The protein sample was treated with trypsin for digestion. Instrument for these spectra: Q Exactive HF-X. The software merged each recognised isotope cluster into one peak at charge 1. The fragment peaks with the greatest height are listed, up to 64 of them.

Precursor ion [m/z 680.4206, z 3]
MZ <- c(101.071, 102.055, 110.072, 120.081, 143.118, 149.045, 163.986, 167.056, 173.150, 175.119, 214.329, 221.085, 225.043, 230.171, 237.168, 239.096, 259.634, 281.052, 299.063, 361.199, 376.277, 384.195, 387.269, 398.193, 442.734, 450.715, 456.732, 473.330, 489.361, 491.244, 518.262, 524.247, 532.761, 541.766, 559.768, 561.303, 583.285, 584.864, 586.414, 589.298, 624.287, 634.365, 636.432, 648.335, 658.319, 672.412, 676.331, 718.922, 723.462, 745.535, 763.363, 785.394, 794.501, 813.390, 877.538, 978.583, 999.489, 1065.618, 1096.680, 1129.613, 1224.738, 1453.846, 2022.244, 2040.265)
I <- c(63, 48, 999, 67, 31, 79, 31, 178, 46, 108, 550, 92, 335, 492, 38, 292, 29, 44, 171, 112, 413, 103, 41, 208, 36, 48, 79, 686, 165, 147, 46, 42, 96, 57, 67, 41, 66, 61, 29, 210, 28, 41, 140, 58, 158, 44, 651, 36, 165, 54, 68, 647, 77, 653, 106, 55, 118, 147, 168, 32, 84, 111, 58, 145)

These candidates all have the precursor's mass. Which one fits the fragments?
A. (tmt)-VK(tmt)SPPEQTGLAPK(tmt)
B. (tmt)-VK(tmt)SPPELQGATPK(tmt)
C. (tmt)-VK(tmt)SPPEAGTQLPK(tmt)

C
Matched b and y ions: 6 for A, 5 for B and 8 for C.

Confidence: firm
Assigned peaks: 376.277 y1 | 473.330 y2 | 237.168 y2^2 | 586.414 y3 | 387.269 b3^2 | 1096.680 b6 | 1224.738 b8 | 1453.846 b10 | 745.535 a3 | 101.071 imm. Q | 102.055 imm. E | 230.171 tag ion